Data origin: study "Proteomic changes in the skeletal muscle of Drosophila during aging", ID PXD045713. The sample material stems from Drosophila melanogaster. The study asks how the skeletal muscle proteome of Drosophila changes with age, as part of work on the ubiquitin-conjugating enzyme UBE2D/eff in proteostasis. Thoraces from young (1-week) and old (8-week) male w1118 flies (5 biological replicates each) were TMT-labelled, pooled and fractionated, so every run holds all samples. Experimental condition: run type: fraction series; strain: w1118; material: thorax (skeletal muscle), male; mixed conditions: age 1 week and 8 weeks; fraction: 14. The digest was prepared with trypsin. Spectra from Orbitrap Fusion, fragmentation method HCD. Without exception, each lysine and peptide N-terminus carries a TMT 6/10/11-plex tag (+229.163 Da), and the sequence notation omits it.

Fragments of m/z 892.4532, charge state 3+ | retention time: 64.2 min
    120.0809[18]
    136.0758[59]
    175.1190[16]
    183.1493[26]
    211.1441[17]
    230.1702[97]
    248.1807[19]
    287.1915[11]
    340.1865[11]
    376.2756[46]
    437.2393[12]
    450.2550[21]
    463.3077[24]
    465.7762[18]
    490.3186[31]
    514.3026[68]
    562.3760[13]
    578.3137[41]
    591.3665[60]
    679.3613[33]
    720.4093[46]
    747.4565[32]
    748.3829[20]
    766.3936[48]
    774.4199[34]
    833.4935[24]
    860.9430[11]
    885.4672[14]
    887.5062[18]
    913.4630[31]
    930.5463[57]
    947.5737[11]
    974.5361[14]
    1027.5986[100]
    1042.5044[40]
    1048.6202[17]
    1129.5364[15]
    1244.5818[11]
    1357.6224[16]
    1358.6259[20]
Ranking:
1. GYQTSFESNGGYQPPLETNK | 99%
Modifications: only the fixed ones | Elemental formula: C113[13C]8H181N27[15N]2O39 | Calculated mass: 2674.3281 Da | Error: +3.6 ppm | Share of listed intensity explained: 82% | Cleavages seen: 16 of 19 | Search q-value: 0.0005 | Organism: Drosophila melanogaster | Precursor neutral mass: 2674.338 Da
Fragment annotation: 376.2756 = y1; 490.3186 = y2; 591.3665 = y3; 720.4093 = y4; 833.4935 = y5; 930.5463 = y6; 465.7762 = y6++; 1027.5986 = y7; 514.3026 = y7++; 287.1915 = b1; 450.2550 = b2; 578.3137 = b3; 679.3613 = b4; 766.3936 = b5; 913.4630 = b6; 1042.5044 = b7; 1129.5364 = b8; 1357.6224 = b11; 748.3829 = b5-H2O; 885.4672 = a6; 183.1493 = int(PL-CO); 211.1441 = int(PL); 340.1865 = int(PLE); 437.2393 = int(PPLE); 120.0809 = F immonium; 136.0758 = Y immonium; 230.1702 = intact tag; 1358.6259 = b11 13C